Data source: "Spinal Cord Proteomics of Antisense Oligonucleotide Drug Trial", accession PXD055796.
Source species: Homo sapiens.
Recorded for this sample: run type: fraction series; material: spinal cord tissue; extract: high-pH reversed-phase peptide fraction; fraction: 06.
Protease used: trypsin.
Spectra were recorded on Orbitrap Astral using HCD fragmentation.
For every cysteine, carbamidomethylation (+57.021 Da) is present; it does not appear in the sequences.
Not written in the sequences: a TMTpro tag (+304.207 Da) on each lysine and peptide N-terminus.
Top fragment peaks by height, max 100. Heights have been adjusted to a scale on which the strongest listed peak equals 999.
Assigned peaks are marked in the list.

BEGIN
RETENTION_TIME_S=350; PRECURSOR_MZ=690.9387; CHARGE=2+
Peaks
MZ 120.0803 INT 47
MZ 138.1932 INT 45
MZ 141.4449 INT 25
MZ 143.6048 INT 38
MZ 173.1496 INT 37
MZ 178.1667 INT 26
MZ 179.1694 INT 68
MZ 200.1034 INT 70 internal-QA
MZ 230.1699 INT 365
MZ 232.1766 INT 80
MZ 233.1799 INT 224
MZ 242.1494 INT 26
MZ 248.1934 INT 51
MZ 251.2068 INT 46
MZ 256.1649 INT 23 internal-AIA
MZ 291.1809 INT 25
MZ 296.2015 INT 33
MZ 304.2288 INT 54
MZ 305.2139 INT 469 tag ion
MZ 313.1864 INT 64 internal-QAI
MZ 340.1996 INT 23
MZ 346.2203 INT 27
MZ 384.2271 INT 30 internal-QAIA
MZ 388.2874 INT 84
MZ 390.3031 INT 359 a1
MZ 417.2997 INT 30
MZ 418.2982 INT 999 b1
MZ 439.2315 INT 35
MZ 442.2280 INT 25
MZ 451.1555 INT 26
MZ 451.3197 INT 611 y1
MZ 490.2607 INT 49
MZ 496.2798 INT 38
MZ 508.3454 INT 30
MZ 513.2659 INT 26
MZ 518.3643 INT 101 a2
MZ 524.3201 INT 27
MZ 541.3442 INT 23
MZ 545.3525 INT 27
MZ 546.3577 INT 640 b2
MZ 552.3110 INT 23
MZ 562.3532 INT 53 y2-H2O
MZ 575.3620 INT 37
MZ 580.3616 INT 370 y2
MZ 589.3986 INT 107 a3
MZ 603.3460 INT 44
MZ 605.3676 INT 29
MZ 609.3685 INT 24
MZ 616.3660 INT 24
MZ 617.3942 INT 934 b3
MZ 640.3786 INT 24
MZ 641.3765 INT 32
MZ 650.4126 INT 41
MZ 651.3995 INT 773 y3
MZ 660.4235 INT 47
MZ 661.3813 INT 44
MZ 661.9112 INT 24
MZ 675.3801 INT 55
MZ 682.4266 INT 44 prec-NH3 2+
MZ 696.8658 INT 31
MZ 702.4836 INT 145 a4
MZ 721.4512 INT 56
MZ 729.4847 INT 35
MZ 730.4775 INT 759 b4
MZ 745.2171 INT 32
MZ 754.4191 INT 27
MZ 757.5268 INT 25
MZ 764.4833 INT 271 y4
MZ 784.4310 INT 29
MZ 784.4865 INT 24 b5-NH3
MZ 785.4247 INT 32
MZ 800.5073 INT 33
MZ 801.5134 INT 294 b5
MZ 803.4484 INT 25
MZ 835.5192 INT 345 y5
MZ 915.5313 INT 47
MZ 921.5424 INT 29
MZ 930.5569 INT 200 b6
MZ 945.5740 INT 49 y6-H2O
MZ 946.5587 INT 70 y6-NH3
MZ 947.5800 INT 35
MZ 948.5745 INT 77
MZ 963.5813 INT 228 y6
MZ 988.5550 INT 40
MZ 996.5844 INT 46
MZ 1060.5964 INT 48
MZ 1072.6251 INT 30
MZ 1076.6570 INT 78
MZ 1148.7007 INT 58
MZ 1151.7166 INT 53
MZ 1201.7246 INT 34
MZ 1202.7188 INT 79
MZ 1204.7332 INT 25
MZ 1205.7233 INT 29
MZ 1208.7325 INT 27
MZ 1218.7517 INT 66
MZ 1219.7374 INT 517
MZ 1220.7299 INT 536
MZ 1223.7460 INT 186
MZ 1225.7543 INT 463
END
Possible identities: {"LQAIAEK": 0.98}
Modified residues: only the fixed ones
Elemental formula: C50[13C]14H111N11[15N]4O17
Explained intensity: 62%
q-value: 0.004